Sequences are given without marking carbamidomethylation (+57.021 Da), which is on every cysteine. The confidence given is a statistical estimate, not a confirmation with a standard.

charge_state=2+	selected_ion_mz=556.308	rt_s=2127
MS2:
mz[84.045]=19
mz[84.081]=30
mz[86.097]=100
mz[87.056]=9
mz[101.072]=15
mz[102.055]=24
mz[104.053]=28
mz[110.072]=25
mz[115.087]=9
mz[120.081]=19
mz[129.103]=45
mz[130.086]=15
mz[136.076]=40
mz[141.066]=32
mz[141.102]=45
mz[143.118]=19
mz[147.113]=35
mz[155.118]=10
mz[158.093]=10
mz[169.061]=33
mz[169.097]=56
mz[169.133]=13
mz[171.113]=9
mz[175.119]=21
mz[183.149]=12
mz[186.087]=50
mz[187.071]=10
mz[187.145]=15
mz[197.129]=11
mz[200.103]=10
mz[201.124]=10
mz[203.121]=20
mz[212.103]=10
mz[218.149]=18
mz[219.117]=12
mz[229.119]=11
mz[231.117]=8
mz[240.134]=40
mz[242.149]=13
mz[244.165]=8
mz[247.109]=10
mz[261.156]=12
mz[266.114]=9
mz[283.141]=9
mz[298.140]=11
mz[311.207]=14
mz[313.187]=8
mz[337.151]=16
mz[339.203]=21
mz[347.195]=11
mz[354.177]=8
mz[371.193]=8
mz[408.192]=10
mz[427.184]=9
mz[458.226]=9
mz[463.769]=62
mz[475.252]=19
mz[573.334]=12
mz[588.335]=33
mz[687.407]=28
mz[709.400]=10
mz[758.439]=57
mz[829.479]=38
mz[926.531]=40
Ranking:
1) ANPAAVIQEAK [99%]
Mods: none; Calculated monoisotopic mass: 1110.6033 Da; Matched intensity: 71%; Bonds covered: 9 of 10; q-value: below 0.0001; Order taken from the database: A1-N2
Matched peaks:
* 84.045 = E-18 immonium
* 84.081 = K-17 immonium
* 86.097 = L/I immonium
* 87.056 = N immonium
* 101.072 = Q immonium
* 102.055 = E immonium
* 129.103 = y1-18
* 130.086 = y1-17
* 141.102 = int PA-28
* 143.118 = int AV-28
* 147.113 = y1
* 158.093 = a2
* 169.061 = b2-17
* 169.097 = int PA
* 171.113 = int AV
* 186.087 = b2
* 201.124 = y2-17
* 212.103 = int NP
* 218.149 = y2
* 240.134 = int PAA
* 242.149 = int IQ
* 266.114 = b3-17
* 283.141 = b3
* 337.151 = b4-17
* 339.203 = int PAAV
* 347.195 = y3
* 354.177 = b4
* 371.193 = int IQE
* 408.192 = b5-17
* 458.226 = y4-17
* 463.769 = y9^2
* 475.252 = y4
* 588.335 = y5
* 687.407 = y6
* 758.439 = y7
* 829.479 = y8
* 926.531 = y9

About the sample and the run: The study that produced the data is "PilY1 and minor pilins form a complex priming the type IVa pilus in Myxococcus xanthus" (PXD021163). Sample: Myxococcus xanthus DK 1622. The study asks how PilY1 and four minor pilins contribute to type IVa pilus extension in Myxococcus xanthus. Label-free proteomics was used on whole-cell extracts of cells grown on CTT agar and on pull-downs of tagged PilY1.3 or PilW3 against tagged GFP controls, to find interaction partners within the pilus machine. Sample details: strain: DK1622 derivative. Protease for the digest: trypsin. Source instrument: Q Exactive.